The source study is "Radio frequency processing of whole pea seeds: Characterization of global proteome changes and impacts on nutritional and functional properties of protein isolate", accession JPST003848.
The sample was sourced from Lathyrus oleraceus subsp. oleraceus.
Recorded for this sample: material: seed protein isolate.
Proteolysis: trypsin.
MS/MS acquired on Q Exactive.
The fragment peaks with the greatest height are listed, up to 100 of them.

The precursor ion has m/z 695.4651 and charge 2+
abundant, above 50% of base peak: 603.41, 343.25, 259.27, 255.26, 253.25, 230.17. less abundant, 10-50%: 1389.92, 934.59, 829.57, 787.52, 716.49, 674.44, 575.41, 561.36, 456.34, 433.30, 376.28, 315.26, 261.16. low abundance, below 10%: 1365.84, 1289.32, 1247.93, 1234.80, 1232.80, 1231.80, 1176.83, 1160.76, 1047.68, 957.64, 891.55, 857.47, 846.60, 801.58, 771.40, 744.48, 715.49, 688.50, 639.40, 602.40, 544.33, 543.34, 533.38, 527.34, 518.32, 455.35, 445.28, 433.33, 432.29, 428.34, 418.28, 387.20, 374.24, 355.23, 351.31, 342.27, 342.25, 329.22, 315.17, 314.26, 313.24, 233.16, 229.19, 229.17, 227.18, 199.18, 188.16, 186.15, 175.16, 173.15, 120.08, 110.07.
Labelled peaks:
376.28 → y1 +K[TMT6plex]
433.30 → y2 +G
561.36 → y3 +Q
674.44 → y4 +I
787.52 → y5 +I
934.59 → y6 +F
1047.68 → y7 +I
343.25 → b1 +[TMT6plex]-L
456.34 → b2 +I
603.41 → b3 +F
716.49 → b4 +I
829.57 → b5 +I
957.64 → b6 +Q
543.34 → y3-H2O
544.33 → y3-NH3
315.26 → a1
428.34 → a2
575.41 → a3
688.50 → a4
801.58 → a5
1389.92 → precursor
199.18 → internal II-CO
227.18 → internal II
233.16 → internal IF-CO
261.16 → internal IF
355.23 → internal IIQ
374.24 → internal IFI
120.08 → immonium F
230.17 → cleaved tag
What it could be:
1. [TMT6plex]-LIFIIQGK[TMT6plex] (high)
Mods: a TMT 6/10/11-plex tag on the N-terminus and a TMT 6/10/11-plex tag on K8 | Theoretical neutral mass: 1388.9161 Da | Precursor error: -0.3 ppm | Share of listed intensity explained: 65% | Backbone bonds with an ion: 7 of 7 | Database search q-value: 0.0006 | Peptide ends: one end was not made by the enzyme | Order not fixed by the main ion series: none